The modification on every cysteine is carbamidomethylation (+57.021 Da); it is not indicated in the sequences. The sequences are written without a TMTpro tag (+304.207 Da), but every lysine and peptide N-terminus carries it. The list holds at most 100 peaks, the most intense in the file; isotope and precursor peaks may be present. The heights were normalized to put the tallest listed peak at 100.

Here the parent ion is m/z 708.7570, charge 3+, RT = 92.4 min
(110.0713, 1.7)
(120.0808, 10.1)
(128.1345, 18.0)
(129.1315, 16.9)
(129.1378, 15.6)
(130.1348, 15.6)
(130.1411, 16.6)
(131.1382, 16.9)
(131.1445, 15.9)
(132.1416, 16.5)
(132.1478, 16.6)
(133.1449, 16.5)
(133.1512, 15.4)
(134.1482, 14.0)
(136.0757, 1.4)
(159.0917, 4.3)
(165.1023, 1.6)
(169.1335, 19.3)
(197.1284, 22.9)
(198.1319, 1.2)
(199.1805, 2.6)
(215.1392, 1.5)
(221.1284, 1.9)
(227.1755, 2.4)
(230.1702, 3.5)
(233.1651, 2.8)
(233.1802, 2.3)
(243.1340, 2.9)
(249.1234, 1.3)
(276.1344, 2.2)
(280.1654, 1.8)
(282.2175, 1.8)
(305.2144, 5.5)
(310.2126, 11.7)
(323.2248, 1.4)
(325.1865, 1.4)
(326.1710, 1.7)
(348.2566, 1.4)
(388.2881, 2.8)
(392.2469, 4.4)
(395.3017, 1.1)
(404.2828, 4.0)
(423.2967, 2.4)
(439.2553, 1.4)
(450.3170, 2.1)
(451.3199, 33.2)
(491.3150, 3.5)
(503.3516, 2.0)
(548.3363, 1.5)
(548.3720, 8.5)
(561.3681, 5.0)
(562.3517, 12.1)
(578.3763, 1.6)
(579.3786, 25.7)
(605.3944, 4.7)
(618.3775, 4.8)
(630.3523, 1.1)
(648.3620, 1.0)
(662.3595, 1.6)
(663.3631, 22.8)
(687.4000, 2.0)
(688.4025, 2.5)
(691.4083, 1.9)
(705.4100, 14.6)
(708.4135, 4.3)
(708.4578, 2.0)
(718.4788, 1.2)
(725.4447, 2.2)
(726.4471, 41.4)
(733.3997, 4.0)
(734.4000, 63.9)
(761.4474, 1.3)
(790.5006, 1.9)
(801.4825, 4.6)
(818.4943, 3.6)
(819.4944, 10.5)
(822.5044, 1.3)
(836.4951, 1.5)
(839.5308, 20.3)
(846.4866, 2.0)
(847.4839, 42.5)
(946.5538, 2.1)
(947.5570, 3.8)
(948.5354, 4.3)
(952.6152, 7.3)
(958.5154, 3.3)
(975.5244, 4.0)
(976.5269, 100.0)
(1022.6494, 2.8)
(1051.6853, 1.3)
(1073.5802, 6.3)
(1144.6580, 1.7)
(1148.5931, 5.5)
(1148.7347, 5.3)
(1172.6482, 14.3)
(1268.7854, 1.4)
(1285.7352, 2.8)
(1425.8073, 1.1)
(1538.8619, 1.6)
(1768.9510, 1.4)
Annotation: 451.3199 [y1]; 579.3786 [y2]; 726.4471 [y3]; 839.5308 [y4]; 952.6152 [y5]; 1051.6853 [y6]; 1148.7347 [y7]; 392.2469 [b1]; 491.3150 [b2]; 548.3363 [b3]; 663.3631 [b4]; 734.4000 [b5]; 847.4839 [b6]; 976.5269 [b7]; 1073.5802 [b8]; 1172.6482 [b9]; 1285.7352 [b10]; 561.3681 [y2-H2O]; 562.3517 [y2-NH3]; 822.5044 [y4-NH3]; 958.5154 [b7-H2O]; 819.4944 [a6]; 948.5354 [a7]; 1144.6580 [a9]; 169.1335 [int(PV-CO)]; 197.1284 [int(PV)]; 199.1805 [int(IL-CO)]; 215.1392 [int(IE-CO)]; 227.1755 [int(IL)]; 243.1340 [int(IE)]; 276.1344 [int(FQ)]; 310.2126 [int(PVI)]; 326.1710 [int(EPV)]; 423.2967 [int(PVIL)]; 439.2553 [int(IEPV)]; 120.0808 [immonium F]; 305.2144 [whole tag]; 128.1345 [reporter]; 129.1315 [reporter]; 129.1378 [reporter]; 130.1348 [reporter]; 130.1411 [reporter]; 131.1382 [reporter]; 131.1445 [reporter]; 132.1416 [reporter]; 132.1478 [reporter]; 133.1449 [reporter]; 133.1512 [reporter]; 134.1482 [reporter]; 198.1319 [int(PV) 13C]
Proposed sequence: SVGN[Deamidated]AIEPVILFQK
Probability: 99%
Chemical formula: C86[13C]14H164N18[15N]4O27 | Calculated monoisotopic mass: 2123.2487 Da | Share of listed intensity explained: 84% | Precursor neutral mass: 2123.249 Da

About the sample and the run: Species sampled: Rattus norvegicus. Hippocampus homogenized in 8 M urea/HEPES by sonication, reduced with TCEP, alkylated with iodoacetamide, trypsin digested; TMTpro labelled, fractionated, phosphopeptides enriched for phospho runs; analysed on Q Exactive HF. The sample: material: hippocampus; time: aged (70 weeks old at start); tmt mix: ethanol gavage and water gavage rats; fraction: 8. The peptides come from proteins digested with trypsin. The mass spectrometer was Q Exactive HF.